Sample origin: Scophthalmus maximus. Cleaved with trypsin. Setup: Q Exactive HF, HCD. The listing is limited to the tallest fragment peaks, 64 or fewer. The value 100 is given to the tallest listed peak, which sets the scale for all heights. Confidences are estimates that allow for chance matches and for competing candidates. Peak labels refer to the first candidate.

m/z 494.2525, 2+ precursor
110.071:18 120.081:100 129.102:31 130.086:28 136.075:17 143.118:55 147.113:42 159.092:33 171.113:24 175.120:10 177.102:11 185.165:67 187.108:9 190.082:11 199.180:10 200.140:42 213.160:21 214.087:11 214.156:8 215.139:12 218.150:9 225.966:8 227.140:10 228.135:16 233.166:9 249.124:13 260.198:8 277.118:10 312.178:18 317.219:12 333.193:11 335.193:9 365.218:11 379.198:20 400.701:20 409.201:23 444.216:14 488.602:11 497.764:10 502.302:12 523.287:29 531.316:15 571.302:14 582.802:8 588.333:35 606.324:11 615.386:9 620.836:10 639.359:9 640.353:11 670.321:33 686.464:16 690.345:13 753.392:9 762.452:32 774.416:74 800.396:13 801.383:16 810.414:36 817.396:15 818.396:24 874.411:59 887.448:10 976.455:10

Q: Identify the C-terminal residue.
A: Lysine, K.

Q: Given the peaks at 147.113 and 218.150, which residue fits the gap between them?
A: The spacing of 71.037 matches alanine (A), whose residue mass is 71.037.

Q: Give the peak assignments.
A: y1 +K (147.113), y2 +A (218.150), y3 +F (365.218), y5 +SA (523.287), y6 +M[Oxidation] (670.321), y7 +F (817.396), y7²⁺ (409.201), y8 +G (874.411), b2 +LG (171.113), y1-H2O (129.102), y1-NH3 (130.086), y2-H2O (200.140), y6-CH4SO (606.324), y7-CH4SO (753.392), y8-CH4SO (810.414), a2 (143.118), immonium F (120.081)

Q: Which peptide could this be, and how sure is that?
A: LGFM[Oxidation]SAFAK, firm

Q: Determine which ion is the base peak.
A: m/z 120.081: immonium F, the immonium ion of phenylalanine.